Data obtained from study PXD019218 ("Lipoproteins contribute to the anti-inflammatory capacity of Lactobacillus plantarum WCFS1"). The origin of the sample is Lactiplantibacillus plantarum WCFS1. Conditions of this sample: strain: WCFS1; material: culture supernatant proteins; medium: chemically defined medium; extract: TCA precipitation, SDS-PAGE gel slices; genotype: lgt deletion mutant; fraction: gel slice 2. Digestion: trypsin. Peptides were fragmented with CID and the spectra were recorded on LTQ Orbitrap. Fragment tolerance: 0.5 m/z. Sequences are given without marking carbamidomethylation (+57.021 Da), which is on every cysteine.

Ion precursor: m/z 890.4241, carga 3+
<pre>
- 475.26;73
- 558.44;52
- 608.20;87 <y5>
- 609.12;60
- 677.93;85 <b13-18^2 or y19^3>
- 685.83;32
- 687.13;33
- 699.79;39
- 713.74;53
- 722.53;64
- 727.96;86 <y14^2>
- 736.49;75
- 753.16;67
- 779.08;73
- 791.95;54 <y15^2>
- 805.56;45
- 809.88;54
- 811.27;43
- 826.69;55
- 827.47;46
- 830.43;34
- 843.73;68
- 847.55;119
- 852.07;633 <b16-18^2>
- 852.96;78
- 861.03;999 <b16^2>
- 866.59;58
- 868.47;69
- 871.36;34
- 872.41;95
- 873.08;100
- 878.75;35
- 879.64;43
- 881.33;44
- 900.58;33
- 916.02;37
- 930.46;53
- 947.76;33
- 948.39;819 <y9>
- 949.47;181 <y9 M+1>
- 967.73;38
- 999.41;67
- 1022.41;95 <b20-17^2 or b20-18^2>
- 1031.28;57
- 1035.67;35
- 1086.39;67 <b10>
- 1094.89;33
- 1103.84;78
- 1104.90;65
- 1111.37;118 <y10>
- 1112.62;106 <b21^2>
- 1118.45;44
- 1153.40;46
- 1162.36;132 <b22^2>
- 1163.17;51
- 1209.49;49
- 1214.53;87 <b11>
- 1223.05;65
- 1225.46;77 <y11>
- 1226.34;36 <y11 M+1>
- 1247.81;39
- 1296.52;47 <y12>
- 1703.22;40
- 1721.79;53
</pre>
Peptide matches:
- YVDTTGHQLAQGTANYPDGAYVNGR via the M+1 peak	strong
Formula: C115H170N34O40
Theoretical neutral mass: 2667.2314 Da
Species: Lactiplantibacillus plantarum
Precursor neutral mass: 2668.250 Da (M+1 peak)